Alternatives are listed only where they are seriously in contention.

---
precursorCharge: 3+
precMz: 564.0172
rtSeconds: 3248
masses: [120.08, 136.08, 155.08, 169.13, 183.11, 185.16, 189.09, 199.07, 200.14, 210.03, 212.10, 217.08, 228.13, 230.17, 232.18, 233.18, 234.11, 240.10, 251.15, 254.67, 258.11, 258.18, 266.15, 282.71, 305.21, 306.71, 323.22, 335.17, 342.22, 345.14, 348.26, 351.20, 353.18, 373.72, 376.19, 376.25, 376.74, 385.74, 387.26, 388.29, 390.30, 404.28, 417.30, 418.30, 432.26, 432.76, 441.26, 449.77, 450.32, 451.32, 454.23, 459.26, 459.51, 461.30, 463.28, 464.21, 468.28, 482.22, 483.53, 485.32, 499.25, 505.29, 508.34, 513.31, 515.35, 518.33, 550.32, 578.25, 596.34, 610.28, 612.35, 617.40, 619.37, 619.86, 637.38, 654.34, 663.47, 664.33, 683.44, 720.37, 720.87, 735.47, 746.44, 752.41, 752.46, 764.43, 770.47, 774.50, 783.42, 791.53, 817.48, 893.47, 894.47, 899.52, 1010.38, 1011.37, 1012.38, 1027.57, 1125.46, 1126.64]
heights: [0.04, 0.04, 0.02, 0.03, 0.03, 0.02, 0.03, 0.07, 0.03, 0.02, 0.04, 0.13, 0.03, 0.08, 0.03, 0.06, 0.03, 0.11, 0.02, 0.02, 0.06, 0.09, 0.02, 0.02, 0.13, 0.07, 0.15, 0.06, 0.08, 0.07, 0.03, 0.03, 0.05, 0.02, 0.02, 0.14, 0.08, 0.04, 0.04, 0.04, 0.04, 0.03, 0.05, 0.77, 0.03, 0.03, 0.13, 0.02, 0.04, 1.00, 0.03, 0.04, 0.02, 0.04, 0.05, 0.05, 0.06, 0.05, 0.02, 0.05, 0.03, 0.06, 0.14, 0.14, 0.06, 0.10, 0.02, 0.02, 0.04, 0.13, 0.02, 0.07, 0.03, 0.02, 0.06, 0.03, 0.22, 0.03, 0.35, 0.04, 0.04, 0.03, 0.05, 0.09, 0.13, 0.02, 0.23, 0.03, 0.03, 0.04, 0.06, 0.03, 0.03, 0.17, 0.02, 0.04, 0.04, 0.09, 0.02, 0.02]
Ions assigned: 451.32 (y(1)), 418.30 (b(1)), 683.44 (b(4)), 770.47 (b(5)), 663.47 (y(3)), 899.52 (b(6)), 217.08 (int(SE)), 610.28 (int(PPASEQ)), 305.21 (tag ion), 752.46 (b(5)-H2O), 240.10 (int(EQ-H2O)), 1027.57 (b(7)), 199.07 (int(SE-H2O)), 345.14 (int(SEQ)), 258.11 (int(EQ)), 515.35 (b(2)), 353.18 (int(PPAS)), 482.22 (int(PPASE)), 791.53 (y(4)), 390.30 (a(1)), 774.50 (y(4)-NH3), 189.09 (int(SE-CO)), 200.14 (int(QV-CO)), 228.13 (int(QV)), 282.71 (y(2)++), 266.15 (int(PPA)), 1126.64 (b(8))
Match: [TMTpro]-LPPASEQVIK[TMTpro], probability 99%
Chemical formula: C65[13C]14H134N14[15N]4O21; Calculated monoisotopic mass: 1689.0322 Da; Precursor error: -1.4 ppm; Cleavages seen: 8 of 9; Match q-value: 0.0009; Protein match: Protein MTSS 2 (Mtss2, Q6P9S0)

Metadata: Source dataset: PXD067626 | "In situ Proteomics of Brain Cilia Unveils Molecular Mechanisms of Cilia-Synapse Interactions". Biological source: Mus musculus. Experimental condition: extract: streptavidin-enriched biotinylated proteins; fraction: fraction 7. Proteins were subjected to digestion with trypsin. Fragmented using HCD.